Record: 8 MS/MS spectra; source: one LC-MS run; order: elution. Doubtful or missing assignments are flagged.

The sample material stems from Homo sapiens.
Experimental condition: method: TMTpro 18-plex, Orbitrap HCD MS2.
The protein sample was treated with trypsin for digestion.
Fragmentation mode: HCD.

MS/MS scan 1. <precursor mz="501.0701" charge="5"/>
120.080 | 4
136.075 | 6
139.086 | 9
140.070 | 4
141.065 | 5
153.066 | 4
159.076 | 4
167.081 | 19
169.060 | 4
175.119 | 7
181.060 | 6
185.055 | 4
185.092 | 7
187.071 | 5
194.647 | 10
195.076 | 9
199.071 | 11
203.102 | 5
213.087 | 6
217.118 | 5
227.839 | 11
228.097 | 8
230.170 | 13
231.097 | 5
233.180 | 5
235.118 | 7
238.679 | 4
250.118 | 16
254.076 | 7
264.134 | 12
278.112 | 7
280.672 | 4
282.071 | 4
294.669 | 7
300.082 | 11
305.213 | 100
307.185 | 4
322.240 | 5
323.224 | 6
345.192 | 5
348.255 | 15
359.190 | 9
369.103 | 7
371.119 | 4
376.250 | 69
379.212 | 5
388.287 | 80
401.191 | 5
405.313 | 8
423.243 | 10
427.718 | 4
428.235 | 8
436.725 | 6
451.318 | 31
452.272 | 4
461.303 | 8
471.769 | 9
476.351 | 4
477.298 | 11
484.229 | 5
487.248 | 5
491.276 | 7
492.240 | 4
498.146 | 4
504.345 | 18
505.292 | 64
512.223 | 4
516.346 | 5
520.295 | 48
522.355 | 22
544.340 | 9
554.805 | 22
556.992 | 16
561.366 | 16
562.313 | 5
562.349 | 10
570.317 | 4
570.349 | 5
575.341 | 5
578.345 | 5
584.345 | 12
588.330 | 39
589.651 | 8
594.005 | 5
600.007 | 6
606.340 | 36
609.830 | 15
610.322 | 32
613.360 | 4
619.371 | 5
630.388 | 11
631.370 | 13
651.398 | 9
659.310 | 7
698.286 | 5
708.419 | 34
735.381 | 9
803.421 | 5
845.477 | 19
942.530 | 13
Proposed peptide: [TMTpro]-AETEK[TMTpro]QS[Phospho]PPHGEAK[TMTpro] (99%)
Calculated monoisotopic mass: 2500.3145 Da; Mass error: -0.1 ppm; Share of listed intensity explained: 50%; Bond coverage: 12 of 13; Order not shown by the fragments: Q6-S7
Peak identities:
305.213	tag ion
348.255	a1
376.250	b1
423.243	y5 2+
451.318	y1
471.769	y6 2+
477.298	a2
504.345	y2-H2O
505.292	b2
520.295	y7 2+
522.355	y2
554.805	y8-H3PO4 2+
575.341	b5-H2O 2+
578.345	a3
584.345	b5 2+
588.330	b3-H2O
589.651	y10 3+
606.340	b3
651.398	y3
659.310	y9-NH3 2+
708.419	y4
735.381	b4
845.477	y5
942.530	y6

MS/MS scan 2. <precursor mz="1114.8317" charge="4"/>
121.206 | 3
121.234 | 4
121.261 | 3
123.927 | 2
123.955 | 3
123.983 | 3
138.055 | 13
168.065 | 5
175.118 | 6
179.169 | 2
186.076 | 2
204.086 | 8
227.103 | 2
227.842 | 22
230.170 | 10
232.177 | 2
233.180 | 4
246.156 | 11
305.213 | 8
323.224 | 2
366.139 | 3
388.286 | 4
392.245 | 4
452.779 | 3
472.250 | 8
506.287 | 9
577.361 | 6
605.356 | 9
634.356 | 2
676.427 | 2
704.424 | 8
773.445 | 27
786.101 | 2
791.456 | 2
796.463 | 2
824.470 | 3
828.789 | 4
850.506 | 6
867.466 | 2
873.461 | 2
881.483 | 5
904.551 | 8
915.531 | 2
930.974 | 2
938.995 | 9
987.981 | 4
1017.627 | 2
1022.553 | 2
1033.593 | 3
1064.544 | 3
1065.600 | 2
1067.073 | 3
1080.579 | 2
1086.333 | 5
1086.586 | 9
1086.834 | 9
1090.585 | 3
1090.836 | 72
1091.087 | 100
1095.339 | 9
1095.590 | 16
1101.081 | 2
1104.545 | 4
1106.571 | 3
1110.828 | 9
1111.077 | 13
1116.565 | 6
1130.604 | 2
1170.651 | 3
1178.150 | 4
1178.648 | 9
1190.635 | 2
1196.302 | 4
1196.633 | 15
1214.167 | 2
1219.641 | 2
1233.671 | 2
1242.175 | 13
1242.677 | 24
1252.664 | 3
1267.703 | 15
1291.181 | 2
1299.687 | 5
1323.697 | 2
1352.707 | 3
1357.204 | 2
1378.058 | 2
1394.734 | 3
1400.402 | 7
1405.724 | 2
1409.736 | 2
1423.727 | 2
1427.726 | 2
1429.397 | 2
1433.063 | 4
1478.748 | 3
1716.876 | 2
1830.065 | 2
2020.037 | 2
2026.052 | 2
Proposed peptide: [TMTpro]-SNVVS[Phospho]PTK[TMTpro]NEDNGAPENSVEK[TMTpro]PHEK[TMTpro]PEAR (55%); [TMTpro]-SNVVSPT[Phospho]K[TMTpro]NEDNGAPENSVEK[TMTpro]PHEK[TMTpro]PEAR (45%)
The peaks do not settle the modification site.
Peak identities for the first candidate:
175.118	y1
246.156	y2
305.213	tag ion
366.139	VVS[Phospho] internal
392.245	b1
452.779	y5 2+
472.250	y4
506.287	b2
577.361	a3
605.356	b3
634.356	y8 2+
676.427	a4
704.424	b4
773.445	b5-H3PO4
796.463	EK[TMTpro]PH internal
850.506	y9 2+
881.483	b11-H3PO4 2+
904.551	y5
1022.553	PHEK[TMTpro]PE internal
1033.593	y6
1170.651	y7
1178.150	y15 2+
1178.648	y15 2+ iso1
1233.671	y17-NH3 2+
1242.175	y17 2+
1242.677	y17 2+ iso1
1267.703	y8

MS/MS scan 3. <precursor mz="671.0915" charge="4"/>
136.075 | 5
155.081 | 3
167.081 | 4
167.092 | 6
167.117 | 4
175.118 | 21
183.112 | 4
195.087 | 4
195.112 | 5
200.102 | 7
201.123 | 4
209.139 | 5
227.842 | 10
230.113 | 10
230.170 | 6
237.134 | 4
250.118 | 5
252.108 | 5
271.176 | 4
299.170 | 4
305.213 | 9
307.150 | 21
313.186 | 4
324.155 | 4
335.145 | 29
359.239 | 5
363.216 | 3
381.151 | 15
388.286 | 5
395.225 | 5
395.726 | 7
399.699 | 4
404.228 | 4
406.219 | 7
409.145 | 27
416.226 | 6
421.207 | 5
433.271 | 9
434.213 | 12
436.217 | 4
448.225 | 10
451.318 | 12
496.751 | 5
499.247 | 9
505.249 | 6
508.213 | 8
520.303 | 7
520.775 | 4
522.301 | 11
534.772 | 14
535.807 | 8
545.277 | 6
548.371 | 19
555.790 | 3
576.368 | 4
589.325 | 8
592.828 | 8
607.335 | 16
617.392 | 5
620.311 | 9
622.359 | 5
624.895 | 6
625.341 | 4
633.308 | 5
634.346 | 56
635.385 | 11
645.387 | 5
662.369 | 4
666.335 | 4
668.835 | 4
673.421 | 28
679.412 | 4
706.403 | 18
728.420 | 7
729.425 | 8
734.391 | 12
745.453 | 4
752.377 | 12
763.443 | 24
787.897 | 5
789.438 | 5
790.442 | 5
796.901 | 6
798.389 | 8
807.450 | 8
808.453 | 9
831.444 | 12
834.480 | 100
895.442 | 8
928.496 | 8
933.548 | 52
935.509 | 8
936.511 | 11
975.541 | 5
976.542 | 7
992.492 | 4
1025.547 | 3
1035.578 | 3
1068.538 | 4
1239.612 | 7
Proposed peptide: [TMTpro]-TRS[Phospho]EPLPPSATAPPPPGPM[Oxidation]QPR (75%); [TMTpro]-T[Phospho]RSEPLPPSATAPPPPGPM[Oxidation]QPR (15%)
The peaks do not settle the modification site.
Peak identities for the first candidate:
175.118	y1
305.213	tag ion
399.699	y7 2+
416.226	y8-CH4SO 2+
448.225	y8 2+
496.751	y9 2+
534.772	b6 2+
545.277	y10 2+
666.335	b9-H2O 2+
734.391	y7-CH4SO
752.377	b11-H2O 2+
787.897	b12-H2O 2+
796.901	b12 2+
798.389	y7
831.444	y8-CH4SO
895.442	y8
928.496	y9-CH4SO
992.492	y9
1025.547	y10-CH4SO
1068.538	b6

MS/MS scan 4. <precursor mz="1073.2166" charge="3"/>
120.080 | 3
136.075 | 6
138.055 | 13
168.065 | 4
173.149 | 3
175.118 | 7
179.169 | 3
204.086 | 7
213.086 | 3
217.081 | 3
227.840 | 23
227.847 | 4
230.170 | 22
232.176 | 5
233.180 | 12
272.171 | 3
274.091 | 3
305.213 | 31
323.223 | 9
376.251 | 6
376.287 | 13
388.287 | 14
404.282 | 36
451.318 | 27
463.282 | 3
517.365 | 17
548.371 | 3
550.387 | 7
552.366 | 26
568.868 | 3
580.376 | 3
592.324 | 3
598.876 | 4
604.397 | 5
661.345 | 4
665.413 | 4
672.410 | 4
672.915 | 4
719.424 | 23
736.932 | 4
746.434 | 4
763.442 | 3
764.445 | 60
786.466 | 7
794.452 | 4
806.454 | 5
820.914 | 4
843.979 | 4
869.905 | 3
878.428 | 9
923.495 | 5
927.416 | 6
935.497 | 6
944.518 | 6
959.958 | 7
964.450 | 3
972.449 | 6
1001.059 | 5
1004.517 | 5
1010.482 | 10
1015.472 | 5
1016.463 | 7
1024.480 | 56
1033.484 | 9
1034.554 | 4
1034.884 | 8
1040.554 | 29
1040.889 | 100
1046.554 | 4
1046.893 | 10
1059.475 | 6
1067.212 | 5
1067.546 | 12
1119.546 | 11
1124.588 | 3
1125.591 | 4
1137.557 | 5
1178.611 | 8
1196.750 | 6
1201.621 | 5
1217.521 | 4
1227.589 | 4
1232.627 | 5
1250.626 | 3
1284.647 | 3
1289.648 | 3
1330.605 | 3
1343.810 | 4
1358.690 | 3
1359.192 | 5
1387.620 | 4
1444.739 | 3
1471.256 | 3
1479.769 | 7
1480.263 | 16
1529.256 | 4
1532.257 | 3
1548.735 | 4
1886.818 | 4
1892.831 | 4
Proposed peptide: [TMTpro]-VISDSES[Phospho]DIGGSDVEFK[TMTpro]PDTK[TMTpro] (98%)
Calculated monoisotopic mass: 3216.6261 Da; Mass error: +0.6 ppm; Share of listed intensity explained: 57%; Bond coverage: 17 of 20; Order not shown by the fragments: S7-D8, G11-S12, P18-D19
Peak identities:
120.080	Imm-F
213.086	PD internal
217.081	SE internal
305.213	tag ion
376.287	a1
404.282	b1
451.318	y1
517.365	b2
552.366	y2
580.376	FK[TMTpro] internal
598.876	y5 2+
604.397	b3
672.410	y6 2+
672.915	y6 2+ iso1
719.424	b4
736.932	y7 2+
746.434	y4-H2O
764.445	y4
786.466	y8 2+
806.454	b5
843.979	y9 2+
935.497	b6
944.518	y12 2+
1001.059	y13 2+
1004.517	b7-H3PO4
1040.554	precursor-H3PO4 3+
1040.889	precursor-H3PO4 3+ iso1
1067.212	precursor-H2O 3+
1067.546	precursor-NH3 3+
1119.546	b8-H3PO4
1178.611	b17-H3PO4 2+
1196.750	y5
1217.521	b8
1227.589	b17 2+
1232.627	b9-H3PO4
1284.647	b19-H3PO4 2+
1289.648	b10-H3PO4
1330.605	b9
1343.810	y6
1358.690	y20-H3PO4 2+
1359.192	y20-H3PO4 2+ iso1
1387.620	b10
1548.735	b13-H3PO4

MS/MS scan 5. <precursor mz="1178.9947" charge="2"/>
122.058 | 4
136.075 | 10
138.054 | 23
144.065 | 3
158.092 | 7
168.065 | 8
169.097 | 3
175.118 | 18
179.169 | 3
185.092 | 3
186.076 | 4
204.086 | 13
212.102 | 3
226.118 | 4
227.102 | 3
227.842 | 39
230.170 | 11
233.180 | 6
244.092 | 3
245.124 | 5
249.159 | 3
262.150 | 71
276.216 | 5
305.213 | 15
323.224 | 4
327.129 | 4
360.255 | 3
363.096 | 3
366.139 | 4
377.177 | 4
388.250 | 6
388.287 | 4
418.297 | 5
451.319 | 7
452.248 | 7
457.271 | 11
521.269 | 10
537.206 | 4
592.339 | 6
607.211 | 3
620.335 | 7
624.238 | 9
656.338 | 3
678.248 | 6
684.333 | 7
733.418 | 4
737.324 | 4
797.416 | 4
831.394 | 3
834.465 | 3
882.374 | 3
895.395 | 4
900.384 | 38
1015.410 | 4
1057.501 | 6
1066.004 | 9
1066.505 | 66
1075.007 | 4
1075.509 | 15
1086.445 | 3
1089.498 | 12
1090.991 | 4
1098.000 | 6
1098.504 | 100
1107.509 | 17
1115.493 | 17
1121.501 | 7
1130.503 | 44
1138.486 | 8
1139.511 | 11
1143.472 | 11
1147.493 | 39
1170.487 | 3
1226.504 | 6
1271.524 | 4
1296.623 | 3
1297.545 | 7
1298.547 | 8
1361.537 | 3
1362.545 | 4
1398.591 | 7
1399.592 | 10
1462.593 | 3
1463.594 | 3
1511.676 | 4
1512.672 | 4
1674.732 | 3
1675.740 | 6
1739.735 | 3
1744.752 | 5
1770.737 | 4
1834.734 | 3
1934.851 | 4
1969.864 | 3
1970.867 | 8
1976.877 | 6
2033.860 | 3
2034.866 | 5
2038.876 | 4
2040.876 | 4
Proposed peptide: [TMTpro]-M[Oxidation]S[Phospho]YLTAM[Oxidation]GADYLSC[Carbamidomethyl]DSR (99%)
Calculated monoisotopic mass: 2355.9747 Da; Mass error: +0.1 ppm; Share of listed intensity explained: 33%; Bond coverage: 13 of 16; Order not shown by the fragments: S2-L4, A6-M7
Peak identities:
136.075	Imm-Y
158.092	y1-NH3
175.118	y1
244.092	GAD internal
245.124	y2-NH3
262.150	y2
305.213	tag ion
363.096	SC[Carbamidomethyl]D internal
377.177	y3
452.248	b1
521.269	b2-H3PO4
537.206	y4
607.211	y5-NH3
624.238	y5
684.333	b3-H3PO4
737.324	y6
797.416	b4-H3PO4
831.394	b4-CH4SO
882.374	y7-H2O
895.395	b4
900.384	y7
1015.410	y8
1086.445	y9
1143.472	y10
1170.487	precursor-NH3 2+
1226.504	y11-CH4SO
1271.524	b8
1297.545	y12-CH4SO
1298.547	y12-CH4SO iso1
1361.537	y12
1362.545	y12 iso1
1398.591	y13-CH4SO
1399.592	y13-CH4SO iso1
1462.593	y13
1463.594	y13 iso1
1511.676	y14-CH4SO
1512.672	y14-CH4SO iso1
1674.732	y15-CH4SO

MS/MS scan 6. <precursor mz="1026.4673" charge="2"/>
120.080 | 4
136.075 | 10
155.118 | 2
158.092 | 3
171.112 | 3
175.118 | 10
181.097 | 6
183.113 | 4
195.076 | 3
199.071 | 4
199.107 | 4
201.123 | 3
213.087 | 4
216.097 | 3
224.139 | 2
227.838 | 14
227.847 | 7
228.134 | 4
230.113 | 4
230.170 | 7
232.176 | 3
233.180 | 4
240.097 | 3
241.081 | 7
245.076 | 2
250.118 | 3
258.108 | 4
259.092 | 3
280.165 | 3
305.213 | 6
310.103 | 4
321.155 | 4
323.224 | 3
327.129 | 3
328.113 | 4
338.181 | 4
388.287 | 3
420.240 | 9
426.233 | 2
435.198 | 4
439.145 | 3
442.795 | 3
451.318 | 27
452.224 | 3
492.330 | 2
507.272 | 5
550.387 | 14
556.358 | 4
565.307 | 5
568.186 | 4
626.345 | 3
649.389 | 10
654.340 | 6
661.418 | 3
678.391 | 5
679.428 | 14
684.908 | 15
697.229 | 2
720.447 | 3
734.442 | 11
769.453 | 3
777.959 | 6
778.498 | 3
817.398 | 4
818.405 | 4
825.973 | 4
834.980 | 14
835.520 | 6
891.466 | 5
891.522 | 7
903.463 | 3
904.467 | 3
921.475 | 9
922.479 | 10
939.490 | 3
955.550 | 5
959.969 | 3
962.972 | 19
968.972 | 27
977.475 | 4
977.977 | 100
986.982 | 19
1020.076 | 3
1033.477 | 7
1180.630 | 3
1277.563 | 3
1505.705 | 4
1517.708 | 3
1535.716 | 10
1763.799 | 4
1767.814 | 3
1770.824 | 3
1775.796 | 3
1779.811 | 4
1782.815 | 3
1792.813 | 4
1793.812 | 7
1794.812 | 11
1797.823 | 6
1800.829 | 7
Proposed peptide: [TMTpro]-DSFYTDS[Phospho]SSILNYR (40%); [TMTpro]-DSFYTDSSS[Phospho]ILNYR (25%); [TMTpro]-DSFYTDSS[Phospho]SILNYR (25%)
The peaks do not settle the modification site.
Peak identities for the first candidate:
120.080	Imm-F
136.075	Imm-Y
158.092	y1-NH3
175.118	y1
305.213	tag ion
321.155	y2-NH3
338.181	y2
420.240	b1
435.198	y3-NH3
452.224	y3
507.272	b2
565.307	y4
626.345	a3
654.340	b3
678.391	y5
817.398	b4
921.475	y8-H3PO4
922.479	y8-H3PO4 iso1
977.475	precursor-H3PO4 2+
1033.477	b6

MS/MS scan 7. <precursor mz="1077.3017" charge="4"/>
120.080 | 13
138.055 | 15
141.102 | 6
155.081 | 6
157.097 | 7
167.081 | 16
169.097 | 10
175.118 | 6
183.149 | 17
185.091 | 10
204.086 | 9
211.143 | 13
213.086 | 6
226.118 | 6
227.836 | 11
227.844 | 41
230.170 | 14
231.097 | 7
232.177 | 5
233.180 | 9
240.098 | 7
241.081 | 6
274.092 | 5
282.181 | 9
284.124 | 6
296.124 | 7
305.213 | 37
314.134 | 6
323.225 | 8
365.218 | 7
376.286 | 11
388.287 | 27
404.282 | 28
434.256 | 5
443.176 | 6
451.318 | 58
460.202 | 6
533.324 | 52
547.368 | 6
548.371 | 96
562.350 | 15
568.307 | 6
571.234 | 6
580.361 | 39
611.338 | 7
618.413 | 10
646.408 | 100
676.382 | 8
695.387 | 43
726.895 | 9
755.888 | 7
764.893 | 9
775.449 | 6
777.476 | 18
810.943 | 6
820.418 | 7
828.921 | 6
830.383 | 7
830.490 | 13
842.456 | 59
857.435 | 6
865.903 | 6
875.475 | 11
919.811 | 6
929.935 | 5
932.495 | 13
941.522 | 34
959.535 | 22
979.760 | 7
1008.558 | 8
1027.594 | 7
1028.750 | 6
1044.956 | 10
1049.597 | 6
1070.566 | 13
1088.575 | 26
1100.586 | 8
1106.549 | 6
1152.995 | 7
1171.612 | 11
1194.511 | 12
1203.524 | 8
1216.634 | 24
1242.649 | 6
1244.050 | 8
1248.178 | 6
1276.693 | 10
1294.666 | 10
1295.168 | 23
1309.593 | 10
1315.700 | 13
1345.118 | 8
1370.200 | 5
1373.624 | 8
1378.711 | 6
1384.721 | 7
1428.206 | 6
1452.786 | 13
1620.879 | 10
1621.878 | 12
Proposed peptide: [TMTpro]-VELPSEEQVSGS[Phospho]QGPSEEK[TMTpro]PAPLATEVFDEK[TMTpro] (50%); [TMTpro]-VELPSEEQVS[Phospho]GSQGPSEEK[TMTpro]PAPLATEVFDEK[TMTpro] (50%)
The peaks do not settle the modification site.
Peak identities for the first candidate:
120.080	Imm-F
141.102	PA-CO internal
155.081	GP internal
157.097	PS-CO internal
167.081	PS-H2O internal
169.097	PA internal
183.149	LP-CO internal
185.091	PS internal
211.143	LP internal
213.086	TE-H2O internal
231.097	TE internal
282.181	APL internal
296.124	PSE-H2O internal
305.213	tag ion
314.134	PSE internal
376.286	a1
404.282	b1
443.176	PSEE internal
451.318	y1
533.324	b2
562.350	y2-H2O
571.234	PSEEQ internal
580.361	y2
611.338	PLATEV internal
618.413	a3
646.408	b3
695.387	y3
726.895	y10 2+
810.943	y12 2+
830.490	b5
842.456	y4
875.475	PSEEK[TMTpro] internal
941.522	y5
959.535	b6
1070.566	y6
1088.575	b7
1171.612	y7
1216.634	b8
1242.649	y8
1248.178	y17 2+
1276.693	y18 2+
1294.666	b19-H3PO4 2+
1295.168	b19-H3PO4 2+ iso1
1315.700	b9
1378.711	b21-H3PO4 2+
1384.721	b10-H2O
1452.786	y10
1620.879	y12
1621.878	y12 iso1

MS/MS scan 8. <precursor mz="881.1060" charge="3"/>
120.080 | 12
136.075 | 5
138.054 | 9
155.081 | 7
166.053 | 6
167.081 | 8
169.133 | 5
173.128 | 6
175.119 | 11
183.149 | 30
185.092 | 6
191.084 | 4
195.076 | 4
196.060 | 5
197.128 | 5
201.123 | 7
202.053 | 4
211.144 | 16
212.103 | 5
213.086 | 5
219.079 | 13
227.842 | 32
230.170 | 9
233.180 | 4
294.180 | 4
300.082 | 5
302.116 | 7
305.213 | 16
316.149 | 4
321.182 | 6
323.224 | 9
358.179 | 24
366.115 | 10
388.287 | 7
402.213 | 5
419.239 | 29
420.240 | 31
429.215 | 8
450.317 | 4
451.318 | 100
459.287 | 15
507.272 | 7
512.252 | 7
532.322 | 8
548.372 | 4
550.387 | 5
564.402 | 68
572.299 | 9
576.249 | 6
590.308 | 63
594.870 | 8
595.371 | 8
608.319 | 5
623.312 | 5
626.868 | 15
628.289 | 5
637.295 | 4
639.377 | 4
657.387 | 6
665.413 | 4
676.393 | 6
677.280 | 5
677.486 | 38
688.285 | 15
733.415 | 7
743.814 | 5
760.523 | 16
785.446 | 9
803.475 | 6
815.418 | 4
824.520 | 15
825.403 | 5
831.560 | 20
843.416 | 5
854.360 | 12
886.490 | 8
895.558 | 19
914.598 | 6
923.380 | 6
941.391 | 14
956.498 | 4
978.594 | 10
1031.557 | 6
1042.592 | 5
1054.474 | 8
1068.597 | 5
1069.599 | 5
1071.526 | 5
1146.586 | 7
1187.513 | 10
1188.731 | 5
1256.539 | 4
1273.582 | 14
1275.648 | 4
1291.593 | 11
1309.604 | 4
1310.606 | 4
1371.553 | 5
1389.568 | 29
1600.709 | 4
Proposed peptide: [TMTpro]-DST[Phospho]PSSLDSDPLM[Oxidation]AM[Oxidation]LLK[TMTpro] (90%); [TMTpro]-DSTPS[Phospho]SLDSDPLM[Oxidation]AM[Oxidation]LLK[TMTpro] (5%)
The peaks do not settle the modification site.
Calculated monoisotopic mass: 2640.2925 Da; Mass error: +1.4 ppm; Share of listed intensity explained: 63%; Bond coverage: 11 of 17; Order not shown by the fragments: P4-D8, S9-D10, P11-L12
Peak identities for the first candidate:
167.081	PS-H2O internal
173.128	SL-CO internal
183.149	PL-CO internal
185.092	PS internal
191.084	M[Oxidation]A-CO internal
201.123	SL internal
211.144	PL internal
213.086	DP internal
219.079	M[Oxidation]A internal
305.213	tag ion
316.149	SLD internal
358.179	PLM[Oxidation] internal
366.115	M[Oxidation]AM[Oxidation] internal
420.240	b1
429.215	PLM[Oxidation]A internal
451.318	y1
507.272	b2
564.402	y2
576.249	PLM[Oxidation]AM[Oxidation] internal
590.308	b3-H3PO4
594.870	y8-CH4SO 2+
595.371	y8-CH4SO 2+ iso1
626.868	y8 2+
677.486	y3
688.285	b3
760.523	y4-CH4SO
824.520	y4
831.560	y5-CH4SO
854.360	b5-H2O
895.558	y5
941.391	b6-H2O
978.594	y6-CH4SO
1042.592	y6
1054.474	b7-H2O
1187.513	b8
1188.731	y8-CH4SO
1256.539	b9-H2O
1291.593	b10-H3PO4
1371.553	b10-H2O
1389.568	b10